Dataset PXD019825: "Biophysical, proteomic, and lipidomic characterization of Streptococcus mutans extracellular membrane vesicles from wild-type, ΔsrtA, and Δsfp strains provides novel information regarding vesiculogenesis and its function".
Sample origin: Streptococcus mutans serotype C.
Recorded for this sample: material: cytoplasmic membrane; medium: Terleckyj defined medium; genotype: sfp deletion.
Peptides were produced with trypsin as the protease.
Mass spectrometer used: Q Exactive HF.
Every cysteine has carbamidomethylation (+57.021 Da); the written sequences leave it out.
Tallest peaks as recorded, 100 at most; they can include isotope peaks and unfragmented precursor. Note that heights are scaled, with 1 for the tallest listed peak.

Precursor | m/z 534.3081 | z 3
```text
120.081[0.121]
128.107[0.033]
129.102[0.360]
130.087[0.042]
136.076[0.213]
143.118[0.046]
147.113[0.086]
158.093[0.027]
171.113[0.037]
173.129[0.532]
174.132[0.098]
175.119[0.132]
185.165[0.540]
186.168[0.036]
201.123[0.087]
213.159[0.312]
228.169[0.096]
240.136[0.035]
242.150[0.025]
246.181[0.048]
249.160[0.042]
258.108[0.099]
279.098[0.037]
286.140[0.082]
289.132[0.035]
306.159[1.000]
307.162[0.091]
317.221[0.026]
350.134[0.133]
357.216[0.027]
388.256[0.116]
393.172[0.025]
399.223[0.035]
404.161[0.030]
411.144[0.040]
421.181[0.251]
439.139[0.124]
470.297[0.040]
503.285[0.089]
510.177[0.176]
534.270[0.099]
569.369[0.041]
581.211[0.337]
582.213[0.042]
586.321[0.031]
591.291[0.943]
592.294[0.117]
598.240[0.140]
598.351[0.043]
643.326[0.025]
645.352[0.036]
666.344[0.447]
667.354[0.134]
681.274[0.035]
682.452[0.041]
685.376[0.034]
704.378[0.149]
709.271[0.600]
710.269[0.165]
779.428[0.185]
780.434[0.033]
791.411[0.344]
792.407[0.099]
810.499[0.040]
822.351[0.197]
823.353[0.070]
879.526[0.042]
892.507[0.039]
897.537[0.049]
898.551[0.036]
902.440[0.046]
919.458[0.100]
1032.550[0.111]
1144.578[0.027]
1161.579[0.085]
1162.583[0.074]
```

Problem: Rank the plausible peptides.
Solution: VLVKELQSLGLDMR
Certainty: confident

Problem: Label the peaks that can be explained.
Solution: 143.118 -> int(LG-CO) | 158.093 -> y1-NH3 | 171.113 -> int(LG) | 173.129 -> int(SL-CO) | 174.132 -> int(SL-CO) isotope | 175.119 -> y1 | 185.165 -> a2 | 186.168 -> a2 isotope | 201.123 -> int(SL) | 213.159 -> b2 | 228.169 -> int(VK) | 242.150 -> int(LQ) | 286.140 -> int(GLD) | 289.132 -> y2-NH3 | 306.159 -> y2 | 307.162 -> y2 isotope | 399.223 -> int(LGLD) | 404.161 -> y3-NH3 | 421.181 -> y3 | 470.297 -> int(LVKE) | 569.369 -> b5 | 591.291 -> y5 | 592.294 -> y5 isotope | 645.352 -> y11++ | 682.452 -> b6 | 704.378 -> y6 | 791.411 -> y7 | 810.499 -> b7 | 879.526 -> b8-H2O | 897.537 -> b8 | 902.440 -> y8-NH3 | 919.458 -> y8 | 1032.550 -> y9 | 1144.578 -> y10-NH3 | 1161.579 -> y10 | 1162.583 -> y10 isotope